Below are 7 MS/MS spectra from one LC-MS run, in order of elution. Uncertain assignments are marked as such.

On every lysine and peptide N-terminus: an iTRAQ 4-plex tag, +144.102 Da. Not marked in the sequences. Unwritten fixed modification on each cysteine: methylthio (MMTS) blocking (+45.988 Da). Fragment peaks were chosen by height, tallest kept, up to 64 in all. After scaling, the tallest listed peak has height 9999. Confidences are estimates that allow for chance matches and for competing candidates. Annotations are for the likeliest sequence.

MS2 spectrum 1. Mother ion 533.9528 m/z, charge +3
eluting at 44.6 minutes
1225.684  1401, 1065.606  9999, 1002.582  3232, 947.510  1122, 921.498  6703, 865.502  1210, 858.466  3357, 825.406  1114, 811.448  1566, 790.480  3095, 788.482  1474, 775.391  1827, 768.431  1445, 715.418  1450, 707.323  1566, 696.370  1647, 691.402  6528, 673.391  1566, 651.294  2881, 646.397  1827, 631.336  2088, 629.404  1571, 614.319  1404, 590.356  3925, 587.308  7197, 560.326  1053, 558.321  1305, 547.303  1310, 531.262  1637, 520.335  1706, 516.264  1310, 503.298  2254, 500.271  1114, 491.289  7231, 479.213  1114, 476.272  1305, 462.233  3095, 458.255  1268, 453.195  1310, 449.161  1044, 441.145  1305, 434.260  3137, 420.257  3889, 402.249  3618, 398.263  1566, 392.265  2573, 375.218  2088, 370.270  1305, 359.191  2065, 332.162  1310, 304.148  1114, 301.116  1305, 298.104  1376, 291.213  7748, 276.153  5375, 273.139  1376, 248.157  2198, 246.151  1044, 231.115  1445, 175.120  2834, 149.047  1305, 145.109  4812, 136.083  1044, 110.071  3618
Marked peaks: none made
Putative IDs: no reliable match
Neutral mass: 1598.837 Da

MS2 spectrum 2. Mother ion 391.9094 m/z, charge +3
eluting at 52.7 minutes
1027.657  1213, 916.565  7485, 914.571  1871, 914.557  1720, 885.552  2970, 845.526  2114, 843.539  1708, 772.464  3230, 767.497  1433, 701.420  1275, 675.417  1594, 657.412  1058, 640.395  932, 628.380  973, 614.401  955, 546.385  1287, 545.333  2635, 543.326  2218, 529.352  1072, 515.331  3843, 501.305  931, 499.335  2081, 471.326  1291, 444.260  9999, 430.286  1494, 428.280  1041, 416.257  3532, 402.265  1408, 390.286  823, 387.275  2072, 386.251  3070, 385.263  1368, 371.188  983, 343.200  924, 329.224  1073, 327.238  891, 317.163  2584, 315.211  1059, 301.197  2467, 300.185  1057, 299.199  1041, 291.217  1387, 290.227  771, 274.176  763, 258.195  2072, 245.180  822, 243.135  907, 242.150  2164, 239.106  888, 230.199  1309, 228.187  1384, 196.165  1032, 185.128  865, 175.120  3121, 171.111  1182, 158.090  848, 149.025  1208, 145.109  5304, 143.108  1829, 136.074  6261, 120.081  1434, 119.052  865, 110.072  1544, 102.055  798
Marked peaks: intact tag at 145.109; y1-NH3 at 158.090; y1 at 175.120; b3 at 386.251; y2-NH3 at 430.286; b4 at 499.335; y4 at 675.417; y6 at 845.526
Putative IDs:
1. ALGIPMKR (confidence 25%)
Neutral mass: 1172.706 Da

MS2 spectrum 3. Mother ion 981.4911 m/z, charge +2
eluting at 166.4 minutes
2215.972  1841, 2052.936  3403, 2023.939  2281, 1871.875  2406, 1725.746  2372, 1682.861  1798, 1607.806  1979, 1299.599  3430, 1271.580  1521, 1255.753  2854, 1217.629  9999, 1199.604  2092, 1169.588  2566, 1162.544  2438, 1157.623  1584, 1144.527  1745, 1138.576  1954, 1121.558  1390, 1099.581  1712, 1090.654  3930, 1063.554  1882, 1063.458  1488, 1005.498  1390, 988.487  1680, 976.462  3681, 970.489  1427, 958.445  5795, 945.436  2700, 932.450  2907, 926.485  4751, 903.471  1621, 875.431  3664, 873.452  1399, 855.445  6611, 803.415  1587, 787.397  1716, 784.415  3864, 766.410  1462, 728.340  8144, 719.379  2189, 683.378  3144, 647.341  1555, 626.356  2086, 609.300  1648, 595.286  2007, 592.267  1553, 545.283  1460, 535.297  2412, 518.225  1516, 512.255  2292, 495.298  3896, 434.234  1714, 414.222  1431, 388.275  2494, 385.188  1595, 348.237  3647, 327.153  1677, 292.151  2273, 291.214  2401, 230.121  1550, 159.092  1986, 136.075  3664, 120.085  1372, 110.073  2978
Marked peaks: none made
Putative IDs: no confident match
Neutral mass: 1960.968 Da

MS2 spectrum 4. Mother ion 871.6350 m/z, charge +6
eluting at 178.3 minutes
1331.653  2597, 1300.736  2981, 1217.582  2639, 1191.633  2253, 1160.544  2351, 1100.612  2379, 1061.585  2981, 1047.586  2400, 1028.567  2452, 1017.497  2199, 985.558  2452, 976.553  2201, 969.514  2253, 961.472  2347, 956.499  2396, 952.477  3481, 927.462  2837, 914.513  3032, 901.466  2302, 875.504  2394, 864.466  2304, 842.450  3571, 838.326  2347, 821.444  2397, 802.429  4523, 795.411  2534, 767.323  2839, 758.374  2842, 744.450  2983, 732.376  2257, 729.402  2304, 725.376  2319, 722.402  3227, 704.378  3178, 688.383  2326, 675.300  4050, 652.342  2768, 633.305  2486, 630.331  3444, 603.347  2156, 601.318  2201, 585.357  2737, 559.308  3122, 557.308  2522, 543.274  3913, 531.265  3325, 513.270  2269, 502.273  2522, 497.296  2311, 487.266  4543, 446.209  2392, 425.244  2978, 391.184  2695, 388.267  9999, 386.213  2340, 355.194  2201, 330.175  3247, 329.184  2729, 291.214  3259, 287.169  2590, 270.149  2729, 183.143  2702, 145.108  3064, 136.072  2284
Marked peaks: none made
Putative IDs: unknown
Neutral mass: 5223.766 Da

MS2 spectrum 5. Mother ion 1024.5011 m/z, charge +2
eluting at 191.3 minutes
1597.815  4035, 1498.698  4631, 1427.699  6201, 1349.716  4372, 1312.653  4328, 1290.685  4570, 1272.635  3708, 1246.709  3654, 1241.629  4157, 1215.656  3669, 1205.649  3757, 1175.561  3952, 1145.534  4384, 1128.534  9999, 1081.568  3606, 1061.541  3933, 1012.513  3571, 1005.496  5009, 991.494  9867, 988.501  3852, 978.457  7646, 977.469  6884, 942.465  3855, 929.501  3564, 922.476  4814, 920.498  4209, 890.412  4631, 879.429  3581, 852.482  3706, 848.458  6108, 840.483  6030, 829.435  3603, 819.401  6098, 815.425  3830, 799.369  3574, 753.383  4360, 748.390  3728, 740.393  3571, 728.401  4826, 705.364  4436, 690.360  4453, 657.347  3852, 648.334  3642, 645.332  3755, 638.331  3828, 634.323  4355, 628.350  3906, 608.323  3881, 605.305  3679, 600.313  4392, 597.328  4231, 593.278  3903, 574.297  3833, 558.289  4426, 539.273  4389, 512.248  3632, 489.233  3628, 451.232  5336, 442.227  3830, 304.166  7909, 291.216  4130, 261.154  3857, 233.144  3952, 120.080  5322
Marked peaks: none made
Putative IDs: none found
Neutral mass: 2046.988 Da

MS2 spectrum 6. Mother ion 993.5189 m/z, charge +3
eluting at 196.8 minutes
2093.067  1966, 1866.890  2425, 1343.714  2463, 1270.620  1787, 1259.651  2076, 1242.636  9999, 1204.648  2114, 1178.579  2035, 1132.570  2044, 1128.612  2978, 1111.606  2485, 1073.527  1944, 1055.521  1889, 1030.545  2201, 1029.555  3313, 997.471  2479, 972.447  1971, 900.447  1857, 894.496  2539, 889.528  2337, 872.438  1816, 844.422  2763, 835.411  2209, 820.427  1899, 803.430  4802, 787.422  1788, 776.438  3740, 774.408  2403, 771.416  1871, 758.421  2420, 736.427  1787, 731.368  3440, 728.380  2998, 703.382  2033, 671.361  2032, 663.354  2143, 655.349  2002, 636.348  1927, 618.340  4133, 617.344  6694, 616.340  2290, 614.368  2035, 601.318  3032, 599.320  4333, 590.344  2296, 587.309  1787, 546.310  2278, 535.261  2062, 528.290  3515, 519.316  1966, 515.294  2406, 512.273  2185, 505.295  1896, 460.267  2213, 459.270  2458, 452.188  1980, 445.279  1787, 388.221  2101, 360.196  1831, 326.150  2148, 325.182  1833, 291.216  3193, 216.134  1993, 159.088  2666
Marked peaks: none made
Putative IDs: none found
Neutral mass: 2977.535 Da

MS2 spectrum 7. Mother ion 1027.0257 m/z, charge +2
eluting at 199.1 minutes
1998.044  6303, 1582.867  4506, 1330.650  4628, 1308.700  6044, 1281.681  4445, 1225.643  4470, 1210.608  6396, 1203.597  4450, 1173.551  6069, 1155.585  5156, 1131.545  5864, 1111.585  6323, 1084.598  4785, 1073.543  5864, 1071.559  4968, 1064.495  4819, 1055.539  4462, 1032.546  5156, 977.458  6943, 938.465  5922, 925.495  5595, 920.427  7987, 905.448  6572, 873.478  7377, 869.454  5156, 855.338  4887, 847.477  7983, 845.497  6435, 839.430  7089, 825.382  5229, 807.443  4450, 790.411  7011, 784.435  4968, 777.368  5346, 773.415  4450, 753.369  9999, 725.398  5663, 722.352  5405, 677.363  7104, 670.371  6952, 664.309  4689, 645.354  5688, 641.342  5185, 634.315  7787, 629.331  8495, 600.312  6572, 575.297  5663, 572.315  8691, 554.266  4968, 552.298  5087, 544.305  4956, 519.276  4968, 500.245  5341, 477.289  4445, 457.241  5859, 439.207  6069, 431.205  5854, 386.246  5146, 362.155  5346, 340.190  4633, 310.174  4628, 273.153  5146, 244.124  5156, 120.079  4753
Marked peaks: none made
Putative IDs: none found
Neutral mass: 2052.037 Da

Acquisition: Organism(s): Acidithiobacillus ferrooxidans ATCC 53993. The study asks how the biomining acidophile Acidithiobacillus ferrooxidans ATCC 53993 copes with high cadmium concentrations. Cells grown without cadmium, cells adapted to 100 mM CdSO4 and cells given a 60 min shock in 75 mM CdSO4 were compared by iTRAQ 4-plex quantitative proteomics. The three labelled samples were pooled into one mix, which was injected three times as technical replicates. Cells washed, sonicated; proteins precipitated, reduced (TCEP), alkylated (MMTS), trypsin-digested, iTRAQ 4-plex labelled (114 control, 115 adapted 100 mM CdSO4, 116 75 mM CdSO4 shock), pooled; nanoLC C18 250 min gradient, TripleTOF 5600 IDA. Sample details: strain: ATCC 53993; material: cells; itraq mix: control (114), adapted to 100 mM CdSO4 (115), 60 min shock in 75 mM CdSO4 (116). Digested with trypsin. MS used: TripleTOF 5600.